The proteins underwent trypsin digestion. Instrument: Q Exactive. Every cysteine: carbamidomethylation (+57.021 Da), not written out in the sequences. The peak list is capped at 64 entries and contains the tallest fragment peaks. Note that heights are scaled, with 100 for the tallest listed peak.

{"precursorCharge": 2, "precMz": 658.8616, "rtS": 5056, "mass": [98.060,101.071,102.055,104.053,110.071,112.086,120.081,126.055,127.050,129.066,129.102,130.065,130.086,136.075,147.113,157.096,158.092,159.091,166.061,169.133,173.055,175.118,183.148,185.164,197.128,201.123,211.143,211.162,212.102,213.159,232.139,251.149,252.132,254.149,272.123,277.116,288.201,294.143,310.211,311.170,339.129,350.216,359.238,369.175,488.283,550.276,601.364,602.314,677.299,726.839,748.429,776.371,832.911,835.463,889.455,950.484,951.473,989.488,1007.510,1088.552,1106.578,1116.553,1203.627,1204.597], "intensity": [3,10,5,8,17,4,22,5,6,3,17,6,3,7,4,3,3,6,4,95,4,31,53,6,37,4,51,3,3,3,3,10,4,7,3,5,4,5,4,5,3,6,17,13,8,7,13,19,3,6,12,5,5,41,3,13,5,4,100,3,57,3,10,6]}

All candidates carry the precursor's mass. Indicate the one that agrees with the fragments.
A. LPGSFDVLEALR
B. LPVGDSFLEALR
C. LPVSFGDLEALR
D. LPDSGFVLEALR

B
How many b and y ions does each candidate match? 9 for A, 14 for B, 11 for C and 9 for D.

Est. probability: 0.99
Interpreted peaks: imm E at 102.055, imm R-17 at 112.086, imm F at 120.081, int(VG-28) at 129.102, int(VG) at 157.096, y1-17 at 158.092, int(PV-28) at 169.133, int(GD) at 173.055, y1 at 175.118, a2 at 183.148, int(PV) at 197.128, b2 at 211.143, int(PVG) at 254.149, int(VGD) at 272.123, y2 at 288.201, b3 at 310.211, y3 at 359.238, int(PVGD) at 369.175, y4 at 488.283, y5 at 601.364, y11^2 at 602.314, y6 at 748.429, y7 at 835.463, y8 at 950.484, y9 at 1007.510, y10 at 1106.578, y11 at 1203.627